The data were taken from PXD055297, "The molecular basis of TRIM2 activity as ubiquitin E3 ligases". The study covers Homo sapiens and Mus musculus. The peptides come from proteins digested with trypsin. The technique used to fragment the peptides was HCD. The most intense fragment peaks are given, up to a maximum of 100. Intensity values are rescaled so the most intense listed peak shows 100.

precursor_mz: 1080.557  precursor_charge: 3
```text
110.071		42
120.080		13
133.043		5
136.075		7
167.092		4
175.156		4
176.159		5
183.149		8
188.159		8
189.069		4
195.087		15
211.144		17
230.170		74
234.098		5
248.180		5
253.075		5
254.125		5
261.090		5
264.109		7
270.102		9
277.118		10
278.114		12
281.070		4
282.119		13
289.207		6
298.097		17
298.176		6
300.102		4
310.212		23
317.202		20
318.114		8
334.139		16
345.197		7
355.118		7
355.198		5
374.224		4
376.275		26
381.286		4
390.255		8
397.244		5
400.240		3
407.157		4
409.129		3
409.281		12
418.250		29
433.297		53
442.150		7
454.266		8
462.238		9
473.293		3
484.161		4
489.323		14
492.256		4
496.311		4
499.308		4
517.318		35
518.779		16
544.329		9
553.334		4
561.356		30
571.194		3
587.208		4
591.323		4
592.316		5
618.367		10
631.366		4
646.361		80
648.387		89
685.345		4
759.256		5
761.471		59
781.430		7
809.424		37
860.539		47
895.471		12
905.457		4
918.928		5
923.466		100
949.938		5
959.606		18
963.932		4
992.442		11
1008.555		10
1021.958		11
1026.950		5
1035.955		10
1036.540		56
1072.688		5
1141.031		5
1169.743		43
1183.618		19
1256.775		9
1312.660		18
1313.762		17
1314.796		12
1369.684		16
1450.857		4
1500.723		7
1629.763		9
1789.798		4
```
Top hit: (tmt)-STVEYNIFEGMEC(cam)HGSPLVVISQGK(tmt)
Chance of being right: 0.99
Molecular formula: C137[13C]8H229N33[15N]2O44S2 | Explained intensity: 83% | Bonds covered: 23 of 24 | Taxon: Mus musculus
Labelled peaks:
110.071	immonium H
120.080	immonium F
133.043	immonium C(cam)
136.075	immonium Y
167.092	int(HG-CO)
183.149	int(PL-CO)
189.069	int(GM)
195.087	int(HG)
211.144	int(PL)
230.170	tag ion
261.090	int(ME)
264.109	int(HGS-H2O)
270.102	int(C(cam)H-CO)
277.118	int(FE)
278.114	int(YN)
282.119	int(HGS)
289.207	a1
298.097	int(C(cam)H)
298.176	int(SPL)
300.102	int(EGM-H2O)
310.212	int(PLV)
317.202	b1
318.114	int(EGM)
334.139	int(FEG)
355.118	int(C(cam)HG)
355.198	int(GSPL)
376.275	y1
390.255	a2
397.244	int(SPLV)
400.240	b2-H2O
407.157	int(EYN)
409.281	int(PLVV)
418.250	b2
433.297	y2
442.150	int(C(cam)HGS)
484.161	int(EC(cam)HG)
489.323	a3
499.308	b3-H2O
517.318	b3
544.329	y3-NH3
561.356	y3
618.367	a4
631.366	y4-NH3
646.361	b4
648.387	y4
761.471	y5
781.430	a5
809.424	b5
860.539	y6
895.471	a6
905.457	b6-H2O
923.466	b6
959.606	y7
963.932	b14²⁺
992.442	b15²⁺
1026.950	b16-H2O²⁺
1035.955	b16²⁺
1072.688	y8
1141.031	b18²⁺
1169.743	y9
1183.618	b8
1256.775	y10
1312.660	b9
1369.684	b10
1450.857	y12
1500.723	b11
1629.763	b12
1789.798	b13